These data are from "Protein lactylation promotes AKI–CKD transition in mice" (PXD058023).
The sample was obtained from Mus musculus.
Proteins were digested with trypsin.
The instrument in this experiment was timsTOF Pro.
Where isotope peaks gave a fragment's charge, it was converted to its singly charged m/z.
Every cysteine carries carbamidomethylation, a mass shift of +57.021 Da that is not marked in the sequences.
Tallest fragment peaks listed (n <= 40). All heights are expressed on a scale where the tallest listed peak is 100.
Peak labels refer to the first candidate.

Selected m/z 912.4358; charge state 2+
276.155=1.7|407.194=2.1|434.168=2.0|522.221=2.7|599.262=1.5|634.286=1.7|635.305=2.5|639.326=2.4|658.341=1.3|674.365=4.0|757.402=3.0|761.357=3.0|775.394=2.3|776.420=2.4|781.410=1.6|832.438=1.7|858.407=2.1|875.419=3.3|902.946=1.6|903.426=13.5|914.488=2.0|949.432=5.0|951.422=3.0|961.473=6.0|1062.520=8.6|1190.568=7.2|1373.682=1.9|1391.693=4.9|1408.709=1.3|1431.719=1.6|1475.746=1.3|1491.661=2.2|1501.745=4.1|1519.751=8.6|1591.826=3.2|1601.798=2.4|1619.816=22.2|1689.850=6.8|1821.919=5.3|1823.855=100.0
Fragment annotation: y2 +EK 276.155, y3 +M 407.194, y4 +D 522.221, y5 +I 635.305, y8 +QDA 949.432, y9 +I 1062.520, y10 +Q 1190.568, y12++ +MK[Lactyl] 761.357, b4 434.168, b5 +K[Lactyl] 634.286, b7 +QI 875.419, y11-NH3 1373.682, b7-NH3 858.407, parent-H2O++ 903.426, parent 1823.855
Proposed peptide: QSSMK[Lactyl]QIQDAIDMEK
Assignment confidence: fairly confident, 90%
Not ruled out: none close
Monoisotopic mass: 1822.8441 Da; Backbone bonds with an ion: 9 of 14; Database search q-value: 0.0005; From protein: ATP synthase peripheral stalk subunit b, mitochondrial (Atp5pb, Q9CQQ7); Precursor neutral mass: 1822.857 Da